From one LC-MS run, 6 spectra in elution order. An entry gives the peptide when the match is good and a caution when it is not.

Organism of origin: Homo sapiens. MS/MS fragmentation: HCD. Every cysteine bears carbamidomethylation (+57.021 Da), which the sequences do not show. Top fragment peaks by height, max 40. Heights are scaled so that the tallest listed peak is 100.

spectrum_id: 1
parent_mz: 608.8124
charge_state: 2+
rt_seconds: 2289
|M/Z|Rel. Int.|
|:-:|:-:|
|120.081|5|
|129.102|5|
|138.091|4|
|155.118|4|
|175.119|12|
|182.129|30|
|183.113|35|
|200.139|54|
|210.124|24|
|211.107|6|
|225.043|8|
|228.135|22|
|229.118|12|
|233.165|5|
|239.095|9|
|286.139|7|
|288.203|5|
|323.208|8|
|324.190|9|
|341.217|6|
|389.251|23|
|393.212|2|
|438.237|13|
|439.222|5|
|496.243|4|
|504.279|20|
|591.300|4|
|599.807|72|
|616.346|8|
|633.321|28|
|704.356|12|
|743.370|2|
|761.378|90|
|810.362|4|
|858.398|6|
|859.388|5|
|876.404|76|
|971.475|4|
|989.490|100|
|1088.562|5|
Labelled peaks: 175.119 y1 +R | 288.203 y2 +L | 389.251 y3 +T | 504.279 y4 +D | 633.321 y5 +E | 704.356 y6 +A | 761.378 y7 +G | 876.404 y8 +D | 989.490 y9 +L | 1088.562 y10 +V | 228.135 b2 +QV | 341.217 b3 +L | 743.370 y7-H2O | 858.398 y8-H2O | 859.388 y8-NH3 | 971.475 y9-H2O | 210.124 b2-H2O | 211.107 b2-NH3 | 323.208 b3-H2O | 324.190 b3-NH3 | 438.237 b4-H2O | 439.222 b4-NH3 | 496.243 b5-NH3 | 810.362 b8-H2O | 200.139 a2 | 599.807 prec-H2O++ | 229.118 int. LD | 286.139 int. LDG
Possible identities: {"QVLDGAEDTLR": "99%"}
Chemical formula: C50H85N15O20
Precursor neutral mass: 1215.610 Da
Order taken from the database: none

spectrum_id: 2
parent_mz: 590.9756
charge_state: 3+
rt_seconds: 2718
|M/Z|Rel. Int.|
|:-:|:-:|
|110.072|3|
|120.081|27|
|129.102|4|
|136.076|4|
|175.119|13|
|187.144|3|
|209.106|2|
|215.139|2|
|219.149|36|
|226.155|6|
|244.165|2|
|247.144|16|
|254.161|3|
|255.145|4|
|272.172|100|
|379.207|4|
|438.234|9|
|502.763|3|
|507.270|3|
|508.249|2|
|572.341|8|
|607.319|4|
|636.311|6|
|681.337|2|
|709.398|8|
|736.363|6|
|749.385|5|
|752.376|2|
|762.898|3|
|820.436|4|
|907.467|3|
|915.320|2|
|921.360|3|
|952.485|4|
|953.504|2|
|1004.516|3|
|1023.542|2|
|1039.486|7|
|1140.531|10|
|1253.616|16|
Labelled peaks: 175.119 y1 +R | 272.172 y2 +P | 709.398 y6 | 1023.542 y9 +AGW | 762.898 y14++ | 247.144 b2 +FV | 254.161 y2-H2O | 255.145 y2-NH3 | 219.149 a2 | 187.144 int. LT-CO | 215.139 int. LT | 226.155 int. PK | 438.234 int. PKPD | 120.081 imm. F
Possible identities: {"FVLTSEAAGWPKPDPR": "90%"}
Chemical formula: C82H123N21O23
Precursor neutral mass: 1769.905 Da
Order taken from the database: F1-V2, L3-A7, A8-W10, P11-D14

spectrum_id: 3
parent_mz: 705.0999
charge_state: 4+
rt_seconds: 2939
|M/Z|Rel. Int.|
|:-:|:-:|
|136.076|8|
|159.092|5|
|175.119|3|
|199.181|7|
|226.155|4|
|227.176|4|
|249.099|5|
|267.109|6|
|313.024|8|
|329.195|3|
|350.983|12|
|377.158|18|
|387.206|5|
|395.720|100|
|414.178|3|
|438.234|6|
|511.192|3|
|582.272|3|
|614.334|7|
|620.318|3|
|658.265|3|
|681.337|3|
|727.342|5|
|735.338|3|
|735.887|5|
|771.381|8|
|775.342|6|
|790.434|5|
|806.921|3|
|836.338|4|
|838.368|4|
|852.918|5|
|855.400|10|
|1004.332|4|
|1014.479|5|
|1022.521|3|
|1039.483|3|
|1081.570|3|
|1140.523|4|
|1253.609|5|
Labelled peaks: 267.109 b2 +EH | 414.178 b3 +F | 775.342 b6 +DFV | 1014.479 b18++ | 249.099 b2-H2O | 511.192 b4-H2O | 658.265 b5-H2O | 159.092 imm. W
Possible identities: {"EHFDFVLTSEAAGWPKPDPRIFQE via the M+1 peak": "50%", "EHFDFVLTSEAAGWPKPDPRIFQ[Deamidated]E": "5%"}
Precursor neutral mass: 2816.370 Da (M+1 peak)

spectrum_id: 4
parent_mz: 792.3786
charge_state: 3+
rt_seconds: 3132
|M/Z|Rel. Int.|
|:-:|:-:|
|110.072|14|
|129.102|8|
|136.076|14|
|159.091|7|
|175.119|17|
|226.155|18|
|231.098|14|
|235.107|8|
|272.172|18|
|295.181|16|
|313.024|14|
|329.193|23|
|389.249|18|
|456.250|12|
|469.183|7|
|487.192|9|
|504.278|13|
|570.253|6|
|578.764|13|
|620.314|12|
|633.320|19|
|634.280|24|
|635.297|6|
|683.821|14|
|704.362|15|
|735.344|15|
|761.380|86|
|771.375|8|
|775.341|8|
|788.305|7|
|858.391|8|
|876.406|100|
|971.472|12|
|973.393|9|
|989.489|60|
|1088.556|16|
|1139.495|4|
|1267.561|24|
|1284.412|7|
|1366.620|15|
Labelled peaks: 175.119 y1 +R | 389.249 y3 +TL | 504.278 y4 +D | 633.320 y5 +E | 704.362 y6 +A | 761.380 y7 +G | 876.406 y8 +D | 989.489 y9 +L | 1088.556 y10 +V | 858.391 y8-H2O | 971.472 y9-H2O | 235.107 int. FS | 487.192 int. DFSH | 110.072 imm. H | 159.091 imm. W
Possible identities: {"KDFSHPCTWQVLDGAEDTLR": "90%"}
Chemical formula: C103H155N29O34S
Precursor neutral mass: 2374.114 Da
Order taken from the database: K1-Q10, T18-L19

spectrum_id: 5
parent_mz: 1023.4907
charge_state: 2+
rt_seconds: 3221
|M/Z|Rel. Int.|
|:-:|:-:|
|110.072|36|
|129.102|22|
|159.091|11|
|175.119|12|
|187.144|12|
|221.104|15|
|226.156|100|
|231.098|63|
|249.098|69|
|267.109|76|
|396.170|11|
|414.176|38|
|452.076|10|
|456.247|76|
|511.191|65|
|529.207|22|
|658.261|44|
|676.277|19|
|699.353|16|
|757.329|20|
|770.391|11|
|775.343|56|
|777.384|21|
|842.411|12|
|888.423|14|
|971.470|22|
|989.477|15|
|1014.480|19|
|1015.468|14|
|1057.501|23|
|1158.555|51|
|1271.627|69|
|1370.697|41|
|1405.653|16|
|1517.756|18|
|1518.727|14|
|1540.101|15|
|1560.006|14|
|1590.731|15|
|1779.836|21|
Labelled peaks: 231.098 y2 +PD | 456.247 y4 +PK | 699.353 y6 +GW | 770.391 y7 +A | 1057.501 y10 +SEA | 1158.555 y11 +T | 1271.627 y12 +L | 1370.697 y13 +V | 1517.756 y14 +F | 1779.836 y16 +FD | 267.109 b2 +EH | 414.176 b3 +F | 529.207 b4 +D | 676.277 b5 +F | 775.343 b6 +V | 888.423 b7 +L | 989.477 b8 +T | 1590.731 b14 | 249.098 b2-H2O | 396.170 b3-H2O | 511.191 b4-H2O | 658.261 b5-H2O | 757.329 b6-H2O | 971.470 b8-H2O | 1014.480 prec-H2O++ | 226.156 int. PK | 110.072 imm. H | 159.091 imm. W
Possible identities: {"EHFDFVLTSEAAGWPKPD": "90%"}
Chemical formula: C95H132N22O29
Precursor neutral mass: 2044.967 Da
Order taken from the database: E1-H2, S9-A11, G13-W14, P15-K16, P17-D18

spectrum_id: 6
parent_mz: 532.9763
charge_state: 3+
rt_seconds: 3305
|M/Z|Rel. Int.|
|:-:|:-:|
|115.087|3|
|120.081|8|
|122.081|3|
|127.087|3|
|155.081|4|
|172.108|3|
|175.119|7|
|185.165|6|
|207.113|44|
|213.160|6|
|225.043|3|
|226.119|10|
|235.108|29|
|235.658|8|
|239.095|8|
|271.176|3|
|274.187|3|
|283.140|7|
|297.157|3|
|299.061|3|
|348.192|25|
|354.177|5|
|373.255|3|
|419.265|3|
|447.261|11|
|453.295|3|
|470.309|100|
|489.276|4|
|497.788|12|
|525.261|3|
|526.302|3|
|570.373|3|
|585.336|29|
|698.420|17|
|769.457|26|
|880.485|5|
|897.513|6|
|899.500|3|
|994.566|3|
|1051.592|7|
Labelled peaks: 175.119 y1 +R | 274.187 y2 +V | 373.255 y3 +V | 470.309 y4 +P | 235.658 y4++ | 585.336 y5 +D | 698.420 y6 +L | 769.457 y7 +A | 897.513 y8 +Q | 994.566 y9 +P | 497.788 y9++ | 1051.592 y10 +G | 526.302 y10++ | 235.108 b2 +SF | 348.192 b3 +L | 447.261 b4 +V | 899.500 b9 | 880.485 y8-NH3 | 489.276 y9-NH3++ | 207.113 a2 | 419.265 a4 | 127.087 int. GP-CO | 155.081 int. GP | 185.165 int. LV-CO | 213.160 int. LV | 226.119 int. PQ | 283.140 int. GPQ | 297.157 int. PQA | 354.177 int. GPQA | 120.081 imm. F
Possible identities: {"SFLVVGPQALDPVVR": "99%"}
Chemical formula: C74H121N19O20
Precursor neutral mass: 1595.907 Da
Order taken from the database: S1-F2